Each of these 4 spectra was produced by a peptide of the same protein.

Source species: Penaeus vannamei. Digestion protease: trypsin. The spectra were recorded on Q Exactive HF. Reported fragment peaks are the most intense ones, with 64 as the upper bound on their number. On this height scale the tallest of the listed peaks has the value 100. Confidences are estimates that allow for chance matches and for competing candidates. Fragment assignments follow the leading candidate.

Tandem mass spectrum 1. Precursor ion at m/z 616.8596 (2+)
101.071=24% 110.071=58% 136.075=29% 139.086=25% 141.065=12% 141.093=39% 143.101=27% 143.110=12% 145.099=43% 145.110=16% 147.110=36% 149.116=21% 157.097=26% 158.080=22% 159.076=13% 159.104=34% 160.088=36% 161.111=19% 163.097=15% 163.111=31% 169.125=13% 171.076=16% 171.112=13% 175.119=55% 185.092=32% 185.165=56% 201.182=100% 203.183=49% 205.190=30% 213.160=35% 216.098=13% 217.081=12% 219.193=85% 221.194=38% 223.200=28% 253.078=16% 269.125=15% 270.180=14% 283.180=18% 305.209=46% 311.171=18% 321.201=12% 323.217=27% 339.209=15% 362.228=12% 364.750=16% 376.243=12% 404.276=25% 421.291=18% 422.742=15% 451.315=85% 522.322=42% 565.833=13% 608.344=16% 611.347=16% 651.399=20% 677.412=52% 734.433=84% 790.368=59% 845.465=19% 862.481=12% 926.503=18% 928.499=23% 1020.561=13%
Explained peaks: 451.315 is y1; 677.412 is y3; 734.433 is y4; 1020.561 is y7; 213.160 is b2; 270.180 is b3; 845.465 is y5-NH3; 422.742 is y5-H2O^2; 185.165 is a2; 608.344 is p-NH3^2; 101.071 is imm Q; 305.209 is intact tag
Top hit: VLGTQGPEK[+304.2054]
P(correct): 99%

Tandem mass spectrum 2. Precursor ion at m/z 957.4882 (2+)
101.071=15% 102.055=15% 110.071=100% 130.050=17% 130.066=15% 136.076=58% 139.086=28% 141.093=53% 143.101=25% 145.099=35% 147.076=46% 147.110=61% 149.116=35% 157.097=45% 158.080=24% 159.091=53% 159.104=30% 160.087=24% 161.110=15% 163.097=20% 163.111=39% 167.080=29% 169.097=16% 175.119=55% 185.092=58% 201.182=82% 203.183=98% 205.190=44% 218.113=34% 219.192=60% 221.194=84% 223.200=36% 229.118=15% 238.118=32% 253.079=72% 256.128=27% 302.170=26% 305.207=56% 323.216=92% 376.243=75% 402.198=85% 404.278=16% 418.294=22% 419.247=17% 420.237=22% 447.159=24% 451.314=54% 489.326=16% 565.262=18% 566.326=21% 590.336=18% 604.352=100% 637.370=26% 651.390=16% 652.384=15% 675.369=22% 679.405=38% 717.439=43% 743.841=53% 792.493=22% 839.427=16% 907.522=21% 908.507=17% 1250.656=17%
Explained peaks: 147.076 is y1; 218.113 is y2; 402.198 is y4; 565.262 is y5; 419.247 is b1; 566.326 is b2; 679.405 is b3; 792.493 is b4; 907.522 is b5; 1250.656 is b8; 130.050 is y1-NH3; 101.071 is imm Q; 136.076 is imm Y
Top hit: [+304.2054]-NFIIDQTNVYPSAQ
P(correct): 90%

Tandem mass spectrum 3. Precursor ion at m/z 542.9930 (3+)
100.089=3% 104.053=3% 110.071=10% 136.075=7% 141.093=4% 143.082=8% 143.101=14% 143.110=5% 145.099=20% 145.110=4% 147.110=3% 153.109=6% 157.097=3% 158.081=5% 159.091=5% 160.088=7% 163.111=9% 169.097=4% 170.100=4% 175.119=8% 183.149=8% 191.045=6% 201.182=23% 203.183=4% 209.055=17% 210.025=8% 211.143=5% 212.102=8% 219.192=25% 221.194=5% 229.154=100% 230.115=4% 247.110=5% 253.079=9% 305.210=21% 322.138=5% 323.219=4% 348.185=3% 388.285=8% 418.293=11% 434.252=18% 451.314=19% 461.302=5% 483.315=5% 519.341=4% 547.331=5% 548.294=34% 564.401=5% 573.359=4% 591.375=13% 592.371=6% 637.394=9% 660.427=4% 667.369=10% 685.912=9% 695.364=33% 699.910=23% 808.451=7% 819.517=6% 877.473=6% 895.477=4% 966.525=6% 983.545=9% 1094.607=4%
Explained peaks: 229.154 is y2; 819.517 is y5; 434.252 is b1; 548.294 is b2; 695.364 is b3; 808.451 is b4; 895.477 is b5; 966.525 is b6; 699.910 is b7^2; 211.143 is y2-H2O; 877.473 is b5-H2O; 667.369 is a3; 573.359 is internal-SAK[+304.2054]-H2O; 591.375 is internal-SAK[+304.2054]; 305.210 is intact tag
Top hit: [+304.2054]-ENFLSAK[+304.2054]PL
P(correct): 99%

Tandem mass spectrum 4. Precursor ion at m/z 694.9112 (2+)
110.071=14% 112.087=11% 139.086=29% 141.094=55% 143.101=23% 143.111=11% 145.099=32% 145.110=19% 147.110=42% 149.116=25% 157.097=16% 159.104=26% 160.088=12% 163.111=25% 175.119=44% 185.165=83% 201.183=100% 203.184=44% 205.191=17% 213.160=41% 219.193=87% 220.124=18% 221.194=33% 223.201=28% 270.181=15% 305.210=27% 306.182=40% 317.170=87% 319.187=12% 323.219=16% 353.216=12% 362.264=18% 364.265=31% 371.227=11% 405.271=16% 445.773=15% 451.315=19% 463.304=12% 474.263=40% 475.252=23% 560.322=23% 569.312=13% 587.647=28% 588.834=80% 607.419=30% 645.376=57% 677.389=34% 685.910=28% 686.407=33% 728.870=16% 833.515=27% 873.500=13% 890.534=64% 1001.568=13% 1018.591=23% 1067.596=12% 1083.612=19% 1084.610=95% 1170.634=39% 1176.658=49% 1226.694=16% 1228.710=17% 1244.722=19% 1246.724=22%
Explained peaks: 175.119 is y1; 607.419 is y2; 833.515 is y4; 890.534 is y5; 445.773 is y5^2; 1018.591 is y6; 560.322 is y7^2; 1176.658 is y8; 588.834 is y8^2; 645.376 is y9^2; 213.160 is b2; 270.181 is b3; 371.227 is b4; 873.500 is y5-NH3; 1001.568 is y6-NH3; 353.216 is b4-H2O; 185.165 is a2; 685.910 is p-H2O^2; 112.087 is imm R-NH3; 305.210 is intact tag; 686.407 is p-H2O^2 13C
Top hit: VLGTQGPEK[+304.2054]R
P(correct): 99%

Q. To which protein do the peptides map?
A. Putative E1b-55kD-associated protein (C7M84_014819, A0A3R7SMF4).

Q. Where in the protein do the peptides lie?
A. ENFLSAKPL (372-380), VLGTQGPEK (552-560), VLGTQGPEKR (552-561), NFIIDQTNVYPSAQ (644-657).

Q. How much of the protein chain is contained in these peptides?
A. Coverage by residue: 33 of 978 (3%).